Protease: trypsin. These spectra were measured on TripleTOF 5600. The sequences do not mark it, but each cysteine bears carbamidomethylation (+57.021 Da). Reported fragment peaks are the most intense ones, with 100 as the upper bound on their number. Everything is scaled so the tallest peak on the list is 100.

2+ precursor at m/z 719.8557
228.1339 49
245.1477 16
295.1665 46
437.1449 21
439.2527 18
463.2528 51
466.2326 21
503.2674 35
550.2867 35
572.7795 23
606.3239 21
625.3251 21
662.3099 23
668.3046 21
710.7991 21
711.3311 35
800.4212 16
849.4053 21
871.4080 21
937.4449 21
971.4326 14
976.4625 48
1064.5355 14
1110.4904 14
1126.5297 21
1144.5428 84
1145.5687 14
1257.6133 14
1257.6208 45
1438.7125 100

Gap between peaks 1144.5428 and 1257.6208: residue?
That is a gap of 113.0780, so it matches leucine or isoleucine (L/I) (residue mass 113.0841).

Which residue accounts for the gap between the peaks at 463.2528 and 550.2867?
The peaks are 87.0339 apart, matching serine (S) with residue mass 87.0320.

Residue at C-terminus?
Tyrosine [Y].

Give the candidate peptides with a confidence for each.
VQFQSGGANSPALY, 99%

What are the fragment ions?
y2 +LY = 295.1665; y4 +PA = 463.2528; y5 +S = 550.2867; y9 = 849.4053; b2 +VQ = 228.1339; b4 +FQ = 503.2674; b10 = 976.4625; b12 +PA = 1144.5428; b13 +L = 1257.6208; b9-H2O = 871.4080; b12-H2O = 1126.5297; prec-NH3 2+ = 711.3311

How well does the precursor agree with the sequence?
Expected m/z 719.8517; deviation +5.6 ppm.

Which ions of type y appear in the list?
y2, y4, y5 and y9.

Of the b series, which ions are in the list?
b2, b4, b10, b12 and b13.

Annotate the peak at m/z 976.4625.
m/z: 976.4625 | Ion: b10 | Description: the first 10 residues (VQFQSGGANS), charge 1+